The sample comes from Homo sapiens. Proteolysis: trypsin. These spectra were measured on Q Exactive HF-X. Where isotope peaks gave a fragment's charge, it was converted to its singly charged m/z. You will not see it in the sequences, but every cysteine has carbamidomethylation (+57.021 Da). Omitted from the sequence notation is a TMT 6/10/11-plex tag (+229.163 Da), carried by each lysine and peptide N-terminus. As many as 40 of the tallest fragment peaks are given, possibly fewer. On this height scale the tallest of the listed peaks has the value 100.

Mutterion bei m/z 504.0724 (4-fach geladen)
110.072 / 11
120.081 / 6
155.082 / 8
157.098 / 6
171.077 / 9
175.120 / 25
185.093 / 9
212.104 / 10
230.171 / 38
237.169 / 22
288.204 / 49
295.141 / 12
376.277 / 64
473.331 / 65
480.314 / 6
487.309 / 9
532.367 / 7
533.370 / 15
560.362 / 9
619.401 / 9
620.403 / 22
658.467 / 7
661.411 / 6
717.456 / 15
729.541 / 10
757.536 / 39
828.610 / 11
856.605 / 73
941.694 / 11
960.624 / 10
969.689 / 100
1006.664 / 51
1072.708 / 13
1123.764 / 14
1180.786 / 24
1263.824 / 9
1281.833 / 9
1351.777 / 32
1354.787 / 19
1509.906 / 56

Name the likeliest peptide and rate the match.
1. KAVVLPGGTATSPK (99%)

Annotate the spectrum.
[(155.082, "int PG"), (157.098, "int SP-CO"), (185.093, "int SP"), (212.104, "int PGG"), (230.171, "cleaved tag"), (237.169, "y2^2"), (376.277, "y1"), (473.331, "y2"), (560.362, "y3"), (658.467, "b2"), (661.411, "y4"), (729.541, "a3"), (757.536, "b3"), (828.610, "a4"), (856.605, "b4"), (941.694, "a5"), (969.689, "b5"), (1123.764, "b7"), (1180.786, "b8"), (1263.824, "b9-H2O"), (1281.833, "b9")]

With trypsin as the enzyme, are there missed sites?
1 in total, after K1.

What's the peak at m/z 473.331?
Assignment for m/z 473.331: y2, i.e. the last 2 residues (PK), charge 1+.